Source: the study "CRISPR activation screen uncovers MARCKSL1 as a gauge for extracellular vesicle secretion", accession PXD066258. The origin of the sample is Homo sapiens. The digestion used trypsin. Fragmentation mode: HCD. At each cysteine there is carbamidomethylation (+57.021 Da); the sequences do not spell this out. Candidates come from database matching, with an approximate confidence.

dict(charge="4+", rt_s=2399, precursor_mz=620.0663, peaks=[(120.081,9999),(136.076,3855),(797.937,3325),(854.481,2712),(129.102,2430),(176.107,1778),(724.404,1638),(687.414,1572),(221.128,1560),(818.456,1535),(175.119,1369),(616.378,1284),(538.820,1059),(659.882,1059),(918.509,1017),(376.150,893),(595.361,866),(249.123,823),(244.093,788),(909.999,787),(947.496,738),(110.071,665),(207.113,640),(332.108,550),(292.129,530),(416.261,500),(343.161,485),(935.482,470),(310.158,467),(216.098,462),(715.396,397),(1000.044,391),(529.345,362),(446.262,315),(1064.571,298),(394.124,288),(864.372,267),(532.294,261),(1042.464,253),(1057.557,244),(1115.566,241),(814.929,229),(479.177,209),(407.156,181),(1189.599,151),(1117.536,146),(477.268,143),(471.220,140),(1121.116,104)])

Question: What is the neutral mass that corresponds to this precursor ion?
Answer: That works out to 2476.236 Da: (m/z − 1.00728) × 4.

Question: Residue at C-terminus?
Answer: Arginine, i.e. R.

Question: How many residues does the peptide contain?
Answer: Peptide length = 21 residues.

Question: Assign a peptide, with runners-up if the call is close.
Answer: FTDDYQLFEELGKGAFSVVRR
Certainty: 0.99

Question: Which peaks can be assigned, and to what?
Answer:
ion	m/z
y1+	175.119
y8++	446.262
y10++	538.820
y11++	595.361
y12++	659.882
y13++	724.404
y14++	797.937
y14+++	532.294
y15++	854.481
y16++	918.509
y17++	1000.044
y18++	1057.557
b2+	249.123
b4+	479.177
y13-H2O++	715.396
y16-NH3++	909.999
a2+	221.128
internal YQ	292.129
internal TDD	332.108
internal DDY	394.124
internal DYQ	407.156
immonium F	120.081
immonium Y	136.076

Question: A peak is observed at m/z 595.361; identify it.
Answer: For m/z 595.361, the assignment is y11++: the last 11 residues (LGKGAFSVVRR), charge 2+.

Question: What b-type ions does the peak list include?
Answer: b2 and b4.